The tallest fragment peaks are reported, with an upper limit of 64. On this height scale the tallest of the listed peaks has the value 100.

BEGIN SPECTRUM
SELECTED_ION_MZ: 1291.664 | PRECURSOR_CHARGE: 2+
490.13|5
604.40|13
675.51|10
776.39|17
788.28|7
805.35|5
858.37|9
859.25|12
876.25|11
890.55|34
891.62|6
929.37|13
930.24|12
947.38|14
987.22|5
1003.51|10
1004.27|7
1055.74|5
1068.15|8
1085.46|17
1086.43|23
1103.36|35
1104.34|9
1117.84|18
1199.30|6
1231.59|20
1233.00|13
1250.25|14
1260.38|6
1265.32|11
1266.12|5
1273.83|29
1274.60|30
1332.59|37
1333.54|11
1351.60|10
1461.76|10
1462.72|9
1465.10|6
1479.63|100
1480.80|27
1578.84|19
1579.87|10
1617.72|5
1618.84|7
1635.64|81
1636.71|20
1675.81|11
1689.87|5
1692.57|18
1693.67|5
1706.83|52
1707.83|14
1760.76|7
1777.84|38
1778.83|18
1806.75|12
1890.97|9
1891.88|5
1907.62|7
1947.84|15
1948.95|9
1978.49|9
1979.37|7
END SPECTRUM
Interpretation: ANASQYGLAAGVFTNNLNTANTLTR
Probability: 99%
Mods: none | Formula: C110H176N34O38 | Monoisotopic mass: 2581.2885 Da | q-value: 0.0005 | Species: Oryza sativa | Stretches of unproven order: A1-N2, A3-Y6, T22-R25
Fragment matches: 490.13 -> y_4, 604.40 -> y_5, 675.51 -> y_6, 776.39 -> y_7, 890.55 -> y_8, 1003.51 -> y_9, 1231.59 -> y_11, 1332.59 -> y_12, 1479.63 -> y_13, 1578.84 -> y_14, 1635.64 -> y_15, 1706.83 -> y_16, 1777.84 -> y_17, 1890.97 -> y_18, 1947.84 -> y_19, 1199.30 -> y_23^2, 805.35 -> b_8, 876.25 -> b_9, 947.38 -> b_10, 1103.36 -> b_12, 1351.60 -> b_14, 1692.57 -> b_17, 1806.75 -> b_18, 1907.62 -> b_19, 1461.76 -> y_13-H2O, 1617.72 -> y_15-H2O, 1618.84 -> y_15-NH3, 1689.87 -> y_16-NH3, 1760.76 -> y_17-NH3, 788.28 -> b_8-NH3, 858.37 -> b_9-H2O, 859.25 -> b_9-NH3, 929.37 -> b_10-H2O, 987.22 -> b_11-NH3, 1085.46 -> b_12-H2O, 1086.43 -> b_12-NH3, 1675.81 -> b_17-NH3, 891.62 -> y_8 iso1, 1104.34 -> b_12 iso1, 1462.72 -> y_13-H2O iso1, 1480.80 -> y_13 iso1, 1579.87 -> y_14 iso1, 1636.71 -> y_15 iso1, 1693.67 -> b_17 iso1, 1707.83 -> y_16 iso1, 1778.83 -> y_17 iso1, 1891.88 -> y_18 iso1, 1948.95 -> y_19 iso1

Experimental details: Sample from Oryza sativa. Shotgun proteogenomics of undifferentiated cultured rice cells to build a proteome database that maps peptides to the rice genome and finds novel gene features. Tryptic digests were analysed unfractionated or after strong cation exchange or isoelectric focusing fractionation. Experimental condition: material: undifferentiated cultured cells; extract: tryptic digest; fraction: IEF fraction 5. Protease used: trypsin. Acquisition was done on LTQ Orbitrap. MS2 resolution: low (0.5 m/z tolerance).